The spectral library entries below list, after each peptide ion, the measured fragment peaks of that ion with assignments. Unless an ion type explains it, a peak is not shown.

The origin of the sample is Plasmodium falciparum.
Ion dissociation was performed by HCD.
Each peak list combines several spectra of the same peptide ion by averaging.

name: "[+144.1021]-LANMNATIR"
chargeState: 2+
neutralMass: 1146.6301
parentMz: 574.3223
mz_array: [890.450, 873.428, 860.441, 842.432, 819.414, 802.391, 705.372, 688.356, 565.810, 565.313, 460.288, 443.274, 415.278, 389.251, 329.230, 288.203, 271.176, 258.192, 230.198, 175.119, 158.092, 145.108]
intensity_array: [1000, 56, 68, 97, 381, 38, 221, 172, 437, 134, 108, 299, 52, 52, 19, 34, 21, 64, 44, 78, 57, 214]
annotation: ["y8", "y8-NH3", "b7", "b7-H2O", "y7", "y7-NH3", "y6", "b5", "precursor-NH3++", "precursor-H2O++", "y4", "b3", "a3", "y3", "b2", "y2", "y2-NH3", "b1", "a1", "y1", "y1-NH3", "cleaved tag"]
Posterior probability: 0.99

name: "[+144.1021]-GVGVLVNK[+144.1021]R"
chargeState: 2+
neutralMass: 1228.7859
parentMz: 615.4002
mz_array: [929.599, 872.576, 773.511, 660.427, 606.888, 606.395, 570.372, 561.357, 544.329, 457.289, 429.294, 358.220, 301.198, 273.204, 202.130, 175.118, 174.135, 158.092, 145.109]
intensity_array: [705, 262, 1000, 654, 926, 467, 455, 394, 173, 786, 607, 545, 191, 257, 433, 183, 354, 128, 345]
annotation: ["y7", "y6", "y5", "y4", "precursor-NH3++", "precursor-H2O++", "b5", "y3", "y3-NH3", "b4", "a4", "b3", "b2", "a2", "b1", "y1", "a1", "y1-NH3", "cleaved tag"]
Posterior probability: 0.99

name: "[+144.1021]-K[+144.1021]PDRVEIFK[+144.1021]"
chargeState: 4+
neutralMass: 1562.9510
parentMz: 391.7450
mz_array: [779.478, 680.409, 663.384, 662.400, 597.299, 574.333, 551.369, 507.303, 468.293, 438.283, 421.252, 420.271, 385.240, 384.733, 369.188, 338.538, 315.196, 291.215, 262.501, 209.155, 145.107]
intensity_array: [49, 89, 56, 64, 166, 255, 141, 92, 192, 657, 65, 88, 55, 253, 162, 62, 257, 1000, 60, 53, 488]
annotation: ["y5", "y4", "y4-NH3", "y4-H2O", "int(PDRVE)", "y8++", "y3", "b6++", "y6++", "y2", "y2-NH3", "y2-H2O", "b4-NH3++ M+1", "b4-NH3++", "int(PDR)", "b6+++", "b3++", "y1", "b4+++", "b1++", "cleaved tag"]
Posterior probability: 0.99

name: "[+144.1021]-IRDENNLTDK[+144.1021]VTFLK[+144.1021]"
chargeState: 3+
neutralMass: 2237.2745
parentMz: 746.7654
mz_array: [1215.607, 918.503, 917.998, 904.000, 886.445, 835.459, 793.939, 751.484, 744.406, 741.091, 740.763, 735.895, 658.362, 652.415, 620.382, 608.309, 569.855, 551.367, 529.321, 512.343, 443.728, 414.293, 404.298, 372.273, 291.215, 145.109]
intensity_array: [67, 60, 33, 35, 56, 62, 119, 115, 199, 216, 102, 39, 47, 414, 89, 39, 78, 160, 92, 1000, 104, 31, 261, 43, 490, 179]
annotation: ["b9", "b13++ M+1", "b13++", "y13-H2O++", "b6", "b12-H2O++", "b11++", "y5", "b10++", "precursor-NH3+++", "precursor-H2O+++", "b10-NH3++", "b4", "y4", "y8++", "b9++", "y7++", "y3", "b3", "y6++", "b6++", "b2", "y2", "int(K[+144.1021]V)", "y1", "cleaved tag"]
Posterior probability: 0.99

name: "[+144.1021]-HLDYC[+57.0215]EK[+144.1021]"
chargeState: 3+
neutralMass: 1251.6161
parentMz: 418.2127
mz_array: [743.356, 673.346, 645.351, 580.291, 563.265, 510.282, 420.259, 402.248, 395.254, 291.216, 290.649, 282.170, 281.643, 255.644, 201.628, 145.109, 136.076, 133.044, 110.072, 102.055]
intensity_array: [46, 143, 70, 273, 59, 577, 457, 306, 53, 644, 65, 196, 28, 371, 38, 195, 1000, 432, 345, 85]
annotation: ["y4", "b4", "a4", "y3", "y3-NH3", "b3", "y2", "y2-H2O", "b2", "y1", "y3++", "b1", "y3-H2O++", "b3++", "y2-H2O++", "cleaved tag", "Imm-Y", "Imm-C(cam)", "Imm-H", "Imm-E"]
Posterior probability: 0.99

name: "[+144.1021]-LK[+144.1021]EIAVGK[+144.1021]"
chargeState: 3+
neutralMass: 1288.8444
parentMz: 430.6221
mz_array: [843.555, 772.518, 659.433, 631.427, 518.342, 516.837, 471.816, 447.305, 422.281, 402.247, 386.762, 348.237, 330.220, 291.215, 265.699, 258.193, 145.109]
intensity_array: [92, 80, 159, 160, 766, 229, 63, 569, 377, 142, 355, 1000, 793, 626, 226, 78, 506]
annotation: ["b5", "b4", "b3", "y5", "y4", "y7++", "b6++", "y3", "b5++", "int(K[+144.1021]E)", "b4++", "y2", "b3++", "y1", "b2++", "b1", "cleaved tag"]
Posterior probability: 0.99